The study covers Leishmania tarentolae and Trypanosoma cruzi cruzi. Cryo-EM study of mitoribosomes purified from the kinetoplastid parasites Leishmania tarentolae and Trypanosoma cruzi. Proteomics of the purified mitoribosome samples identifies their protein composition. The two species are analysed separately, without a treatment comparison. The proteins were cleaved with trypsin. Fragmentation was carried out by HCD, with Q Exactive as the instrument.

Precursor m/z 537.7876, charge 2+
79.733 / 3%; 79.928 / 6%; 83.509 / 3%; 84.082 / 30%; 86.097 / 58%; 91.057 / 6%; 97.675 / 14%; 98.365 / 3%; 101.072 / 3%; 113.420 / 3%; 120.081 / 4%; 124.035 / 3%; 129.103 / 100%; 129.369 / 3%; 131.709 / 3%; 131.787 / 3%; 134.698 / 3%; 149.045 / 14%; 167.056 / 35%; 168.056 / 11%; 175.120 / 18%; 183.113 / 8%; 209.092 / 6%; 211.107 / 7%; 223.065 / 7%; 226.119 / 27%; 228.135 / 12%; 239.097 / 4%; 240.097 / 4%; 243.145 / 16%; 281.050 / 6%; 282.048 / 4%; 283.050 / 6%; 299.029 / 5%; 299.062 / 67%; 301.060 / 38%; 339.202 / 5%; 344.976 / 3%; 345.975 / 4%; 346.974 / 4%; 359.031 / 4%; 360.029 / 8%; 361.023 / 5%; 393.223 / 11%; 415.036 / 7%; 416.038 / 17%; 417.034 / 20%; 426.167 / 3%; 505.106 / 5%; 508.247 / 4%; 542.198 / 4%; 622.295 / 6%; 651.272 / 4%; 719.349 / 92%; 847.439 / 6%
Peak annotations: 175.120 [y1+], 393.223 [y3+], 508.247 [y4+], 622.295 [y5+], 719.349 [y6+], 847.439 [y7+], 228.135 [b2+], 211.107 [b2-NH3+], 339.202 [b3-NH3+], 84.082 [immonium K-NH3], 86.097 [immonium L/I], 120.081 [immonium F]
Call: LNKPNDAFR (0.99)
Modified residues: none | Mass error: -1.1 ppm | Matched intensity: 34% | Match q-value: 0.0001 | Protein: Uncharacterized protein (LtaPh_3510000, A0A640KYG1) | Order not shown by the fragments: L1-N2, A7-F8